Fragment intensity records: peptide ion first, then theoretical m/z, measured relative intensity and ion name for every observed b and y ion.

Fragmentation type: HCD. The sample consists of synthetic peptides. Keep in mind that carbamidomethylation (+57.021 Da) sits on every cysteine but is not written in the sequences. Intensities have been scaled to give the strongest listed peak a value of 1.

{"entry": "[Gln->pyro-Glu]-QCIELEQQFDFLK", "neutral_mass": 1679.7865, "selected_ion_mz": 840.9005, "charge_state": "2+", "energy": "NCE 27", "Mz": [147.113, 260.197, 272.070, 385.154, 407.265, 514.197, 522.292, 527.764, 584.306, 627.281, 648.827, 669.361, 705.369, 756.323, 797.419, 884.382, 925.478, 1012.440, 1054.520, 1159.509, 1167.604, 1296.647, 1409.731], "h": [0.230, 0.180, 0.470, 0.830, 0.180, 1.000, 0.250, 0.010, 0.030, 0.290, 0.020, 0.290, 0.050, 0.140, 0.270, 0.020, 0.520, 0.070, 0.820, 0.060, 0.530, 0.270, 0.020], "ion": ["y1", "y2", "b2", "b3", "y3", "b4", "y4", "y8++", "y9++", "b5", "y10++", "y5", "y11++", "b6", "y6", "b7", "y7", "b8", "y8", "b9", "y9", "y10", "y11"]}

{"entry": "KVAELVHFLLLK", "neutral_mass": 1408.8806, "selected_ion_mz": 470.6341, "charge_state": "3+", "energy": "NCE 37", "Mz": [147.113, 228.171, 260.197, 299.208, 373.281, 385.750, 389.235, 428.250, 435.284, 462.769, 486.365, 491.826, 519.311, 541.334, 556.347, 591.866, 633.433, 640.403, 641.400, 770.492, 777.462, 869.561, 924.530, 982.645, 1037.614, 1111.687, 1182.724], "h": [0.911, 0.067, 0.533, 0.022, 0.222, 0.378, 1.000, 0.067, 0.067, 0.467, 0.289, 0.089, 0.111, 0.133, 0.022, 0.111, 0.378, 0.333, 0.133, 0.422, 0.244, 0.156, 0.111, 0.067, 0.044, 0.044, 0.022], "ion": ["y1", "b2", "y2", "b3", "y3", "y6++", "b7++", "b4", "y7++", "b8++", "y4", "y8++", "b9++", "b5", "y9++", "y10++", "y5", "b6", "y11++", "y6", "b7", "y7", "b8", "y8", "b9", "y9", "y10"]}

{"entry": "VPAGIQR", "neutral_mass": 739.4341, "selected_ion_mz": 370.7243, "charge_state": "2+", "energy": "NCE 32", "Mz": [175.119, 197.128, 303.178, 321.190, 416.262, 473.283, 544.320, 641.373], "h": [0.100, 0.050, 0.040, 0.500, 0.030, 0.560, 1.000, 0.320], "ion": ["y1", "b2", "y2", "y6++", "y3", "y4", "y5", "y6"]}

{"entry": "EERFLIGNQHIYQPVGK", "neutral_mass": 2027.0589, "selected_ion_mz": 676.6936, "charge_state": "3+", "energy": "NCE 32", "Mz": [147.113, 204.134, 303.203, 400.255, 415.194, 471.264, 528.314, 544.280, 612.810, 620.825, 669.352, 675.346, 677.367, 691.377, 750.883, 788.430, 804.461, 814.913, 845.452, 863.439, 912.973, 941.520, 959.495, 1087.553, 1224.612], "h": [0.050, 0.220, 0.020, 0.200, 0.020, 0.040, 0.010, 0.020, 0.220, 0.020, 0.140, 0.060, 1.000, 0.100, 0.140, 0.070, 0.080, 0.200, 0.030, 0.020, 0.020, 0.060, 0.060, 0.120, 0.020], "ion": ["y1", "y2", "y3", "y4", "b3", "y8++", "y5", "b9++", "b10++", "y11++", "b11++", "b5", "y12++", "y6", "b12++", "b6", "y7", "b13++", "b7", "b14++", "b15++", "y8", "b8", "b9", "b10"]}

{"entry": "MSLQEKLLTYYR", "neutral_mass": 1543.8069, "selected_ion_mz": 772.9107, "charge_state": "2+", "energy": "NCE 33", "Mz": [175.119, 219.080, 332.164, 338.182, 460.222, 478.782, 501.246, 589.265, 602.293, 607.332, 663.874, 707.390, 715.377, 828.461, 830.444, 943.528, 956.556, 1085.599, 1213.658, 1326.742, 1413.774], "h": [0.180, 0.260, 0.110, 0.140, 0.120, 0.030, 0.180, 0.040, 0.460, 0.100, 0.250, 0.260, 0.680, 1.000, 0.130, 0.030, 0.700, 0.850, 0.450, 0.090, 0.040], "ion": ["y1", "b2", "b3", "y2", "b4", "y7++", "y3", "b5", "y4", "y9++", "y10++", "y11++", "y5", "y6", "b7", "b8", "y7", "y8", "y9", "y10", "y11"]}

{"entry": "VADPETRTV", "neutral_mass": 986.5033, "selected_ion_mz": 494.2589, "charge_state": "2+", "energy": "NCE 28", "Mz": [171.113, 219.134, 286.140, 351.693, 375.235, 409.206, 476.283, 605.325, 702.378, 817.405, 888.442], "h": [0.260, 0.010, 0.260, 0.560, 0.020, 0.210, 0.120, 0.100, 1.000, 0.450, 0.190], "ion": ["b2", "y2", "b3", "y6++", "y3", "y7++", "y4", "y5", "y6", "y7", "y8"]}

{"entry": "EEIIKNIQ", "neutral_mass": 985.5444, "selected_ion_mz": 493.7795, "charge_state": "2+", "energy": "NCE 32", "Mz": [147.076, 259.092, 260.160, 364.203, 372.177, 613.356, 727.398, 840.483], "h": [1.000, 0.020, 0.330, 0.020, 0.030, 0.020, 0.220, 0.090], "ion": ["y1", "b2", "y2", "b6++", "b3", "b5", "b6", "b7"]}

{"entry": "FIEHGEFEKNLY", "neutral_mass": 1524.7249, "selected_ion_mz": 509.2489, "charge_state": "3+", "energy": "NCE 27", "Mz": [182.081, 261.160, 264.134, 292.645, 295.165, 357.166, 390.202, 407.211, 409.208, 430.701, 495.222, 527.261, 537.303, 559.269, 568.772, 584.283, 616.291, 633.293, 666.346, 672.833, 689.836, 713.325, 813.414, 860.394, 942.457, 989.436, 999.478, 1117.531, 1136.537], "h": [0.820, 0.230, 0.040, 0.030, 0.160, 0.110, 0.030, 0.080, 0.040, 0.020, 0.020, 0.070, 0.220, 0.110, 0.340, 0.050, 0.570, 0.990, 0.220, 0.450, 1.000, 0.300, 0.160, 0.120, 0.030, 0.200, 0.180, 0.120, 0.010], "ion": ["y1", "b2", "b4++", "b5++", "y2", "b6++", "b3", "y6++", "y3", "b7++", "b8++", "b4", "y4", "b9++", "y9++", "b5", "b10++", "y10++", "y5", "b11++", "y11++", "b6", "y6", "b7", "y7", "b8", "y8", "b9", "y9"]}

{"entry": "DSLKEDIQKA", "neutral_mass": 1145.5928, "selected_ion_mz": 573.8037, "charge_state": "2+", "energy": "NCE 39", "Mz": [203.066, 218.150, 316.150, 344.661, 346.208, 416.232, 444.245, 459.293, 472.774, 516.290, 529.280, 573.288, 688.315, 703.362, 801.399, 831.457, 929.457, 944.541], "h": [0.296, 1.000, 0.061, 0.020, 0.102, 0.082, 0.071, 0.061, 0.031, 0.020, 0.010, 0.337, 0.867, 0.143, 0.194, 0.173, 0.061, 0.031], "ion": ["b2", "y2", "b3", "b6++", "y3", "y7++", "b4", "y4", "y8++", "y9++", "b9++", "b5", "b6", "y6", "b7", "y7", "b8", "y8"]}

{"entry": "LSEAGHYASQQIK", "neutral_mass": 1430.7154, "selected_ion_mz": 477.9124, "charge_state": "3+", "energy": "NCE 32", "Mz": [147.113, 201.123, 260.197, 388.255, 401.203, 415.196, 458.225, 487.756, 516.267, 522.741, 551.786, 603.346, 616.307, 659.823, 674.383, 837.446, 974.505, 1031.527, 1102.564, 1172.533], "h": [0.340, 0.170, 0.140, 0.040, 0.050, 0.070, 0.040, 0.320, 0.180, 0.020, 0.320, 0.180, 0.210, 1.000, 0.360, 0.510, 0.060, 0.090, 0.050, 0.050], "ion": ["y1", "b2", "y2", "y3", "b4", "b8++", "b5", "y8++", "y9++", "b10++", "y10++", "y5", "y11++", "y12++", "y6", "y7", "y8", "y9", "y10", "b11"]}